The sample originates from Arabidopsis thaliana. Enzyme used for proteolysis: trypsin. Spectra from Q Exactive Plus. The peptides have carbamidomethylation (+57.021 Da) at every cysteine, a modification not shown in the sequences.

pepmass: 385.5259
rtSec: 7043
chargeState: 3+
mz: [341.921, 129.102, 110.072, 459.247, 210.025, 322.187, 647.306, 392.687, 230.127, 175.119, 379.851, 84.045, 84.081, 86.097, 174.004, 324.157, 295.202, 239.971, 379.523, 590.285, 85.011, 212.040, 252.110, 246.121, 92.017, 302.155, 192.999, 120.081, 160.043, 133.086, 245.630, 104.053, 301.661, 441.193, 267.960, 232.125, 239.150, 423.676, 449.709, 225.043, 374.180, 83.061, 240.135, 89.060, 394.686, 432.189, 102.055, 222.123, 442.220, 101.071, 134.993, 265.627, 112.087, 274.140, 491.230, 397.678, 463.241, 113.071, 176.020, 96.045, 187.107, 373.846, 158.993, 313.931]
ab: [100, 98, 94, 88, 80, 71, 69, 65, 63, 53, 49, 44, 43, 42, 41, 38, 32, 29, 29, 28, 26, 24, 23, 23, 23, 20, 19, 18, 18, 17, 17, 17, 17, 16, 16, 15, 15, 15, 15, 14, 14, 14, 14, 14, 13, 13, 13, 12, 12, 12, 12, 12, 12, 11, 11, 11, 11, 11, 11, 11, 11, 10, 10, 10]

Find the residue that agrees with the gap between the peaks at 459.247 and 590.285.
It works out to 131.038, which fits methionine (M) (residue mass 131.040).

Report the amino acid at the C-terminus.
Arginine [R].

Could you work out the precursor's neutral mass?
(m/z − 1.00728) × 3 = 1153.556 Da.

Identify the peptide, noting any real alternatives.
- QKNHGMHFR [99%]

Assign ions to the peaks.
175.12 -> y1 | 322.19 -> y2 | 459.25 -> y3 | 230.13 -> y3 2+ | 590.29 -> y4 | 647.31 -> y5 | 324.16 -> y5 2+ | 392.69 -> y6 2+ | 449.71 -> y7 2+ | 442.22 -> y3-NH3 | 441.19 -> y7-NH3 2+ | 239.15 -> b2-H2O | 240.14 -> b2-NH3 | 120.08 -> b2-H2O 2+ | 245.63 -> b4-H2O 2+ | 246.12 -> b4-NH3 2+ | 274.14 -> b5-H2O 2+ | 101.07 -> a1 | 379.52 -> parent-H2O 3+ | 379.85 -> parent-NH3 3+ | 252.11 -> int NH | 84.05 -> immonium Q-NH3 | 84.08 -> immonium K-NH3 | 104.05 -> immonium M | 110.07 -> immonium H | 112.09 -> immonium R-NH3

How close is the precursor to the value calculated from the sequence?
A theoretical m/z of 385.5261 puts the error at -0.4 ppm.

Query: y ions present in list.
y1, y2, y3, y4, y5, y6 and y7.

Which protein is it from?
Ribulose bisphosphate carboxylase large chain (rbcL, O03042), residues 304 to 312.